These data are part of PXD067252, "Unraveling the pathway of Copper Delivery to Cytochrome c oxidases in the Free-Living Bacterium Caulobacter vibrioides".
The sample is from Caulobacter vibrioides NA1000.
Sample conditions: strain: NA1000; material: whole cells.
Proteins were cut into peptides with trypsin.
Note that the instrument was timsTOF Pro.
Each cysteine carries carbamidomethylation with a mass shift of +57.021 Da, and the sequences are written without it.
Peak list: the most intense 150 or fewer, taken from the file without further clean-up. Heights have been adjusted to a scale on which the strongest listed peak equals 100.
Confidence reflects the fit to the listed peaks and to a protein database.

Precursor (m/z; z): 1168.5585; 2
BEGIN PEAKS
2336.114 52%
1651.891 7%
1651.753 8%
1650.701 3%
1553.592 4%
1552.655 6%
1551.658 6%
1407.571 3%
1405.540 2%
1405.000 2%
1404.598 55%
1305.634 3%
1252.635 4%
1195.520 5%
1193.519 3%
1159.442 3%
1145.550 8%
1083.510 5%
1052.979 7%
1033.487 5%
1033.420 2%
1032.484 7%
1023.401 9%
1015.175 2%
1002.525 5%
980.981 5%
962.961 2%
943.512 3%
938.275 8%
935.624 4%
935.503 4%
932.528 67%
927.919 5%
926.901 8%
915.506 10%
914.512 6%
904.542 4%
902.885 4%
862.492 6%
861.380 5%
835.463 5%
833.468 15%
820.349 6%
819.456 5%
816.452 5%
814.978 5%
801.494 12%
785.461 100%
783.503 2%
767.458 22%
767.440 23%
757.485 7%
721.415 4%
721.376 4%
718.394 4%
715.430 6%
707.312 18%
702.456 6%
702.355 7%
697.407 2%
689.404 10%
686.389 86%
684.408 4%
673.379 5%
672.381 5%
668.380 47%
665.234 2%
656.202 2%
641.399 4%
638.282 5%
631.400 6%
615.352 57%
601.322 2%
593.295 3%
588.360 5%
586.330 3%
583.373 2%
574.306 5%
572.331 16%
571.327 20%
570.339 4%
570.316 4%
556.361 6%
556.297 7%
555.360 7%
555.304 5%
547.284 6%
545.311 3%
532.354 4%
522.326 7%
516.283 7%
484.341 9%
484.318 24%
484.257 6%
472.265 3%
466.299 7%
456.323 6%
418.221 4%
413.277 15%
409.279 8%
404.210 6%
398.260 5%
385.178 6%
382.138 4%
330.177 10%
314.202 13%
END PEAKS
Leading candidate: TIVVAMAVFPDCPDLACTEAR, probable
Modified residues: only the fixed ones; Calculated monoisotopic mass: 2335.1011 Da; Mass error: +0.6 ppm; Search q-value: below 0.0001; Organism: Caulobacter vibrioides
Ions assigned:
ion	m/z
b3	314.202
b4	413.277
b5-H2O	466.299
b5	484.318
b6	615.352
b7-H2O	668.380
b7	686.389
y6	707.312
b8-H2O	767.440
b8	785.461
y15^2+	861.380
b9-H2O	914.512
y16^2+	926.901
b9	932.528
y9	1032.484
y9 13C	1033.487
y19-NH3^2+	1052.979
y12	1404.598
y13	1551.658
y13 13C	1552.655
y14	1650.701
precursor	2336.114